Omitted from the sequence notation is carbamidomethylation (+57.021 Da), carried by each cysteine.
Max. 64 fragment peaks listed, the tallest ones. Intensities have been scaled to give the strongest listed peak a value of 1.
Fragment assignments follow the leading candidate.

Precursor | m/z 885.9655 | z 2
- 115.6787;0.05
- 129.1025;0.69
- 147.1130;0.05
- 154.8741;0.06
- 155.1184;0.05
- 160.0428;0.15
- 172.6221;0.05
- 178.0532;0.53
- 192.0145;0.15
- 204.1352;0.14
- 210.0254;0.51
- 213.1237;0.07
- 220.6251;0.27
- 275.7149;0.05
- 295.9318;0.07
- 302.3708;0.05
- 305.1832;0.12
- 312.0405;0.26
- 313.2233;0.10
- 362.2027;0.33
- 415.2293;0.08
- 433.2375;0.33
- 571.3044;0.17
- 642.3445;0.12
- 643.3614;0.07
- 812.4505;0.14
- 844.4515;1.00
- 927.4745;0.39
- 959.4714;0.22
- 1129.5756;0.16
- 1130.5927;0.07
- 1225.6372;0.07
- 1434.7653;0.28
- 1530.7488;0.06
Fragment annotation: 147.1130 y1 +K; 204.1352 y2 +G; 305.1832 y3 +T; 362.2027 y4 +G; 433.2375 y5 +A; 844.4515 y9; 959.4714 y10 +D; 1129.5756 y12 +GI; 313.2233 b3 +KLA; 571.3044 b5 +EE; 642.3445 b6 +A; 812.4505 b8 +GI; 927.4745 b9 +D; 129.1025 y1-H2O; 415.2293 y5-H2O
Putative peptide: KLAEEAGIDPNSIAGTGK
Reliability: very high
Formula: C75H127N21O28; Calculated mass: 1769.9159 Da; Precursor mass error: +0.3 ppm; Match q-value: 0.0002; Measured neutral mass: 1769.916 Da

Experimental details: Protease for the digest: trypsin. Instrument | Orbitrap Fusion. These are deconvoluted peaks, so an ion of higher charge, the precursor included, can appear at its 1+ m/z.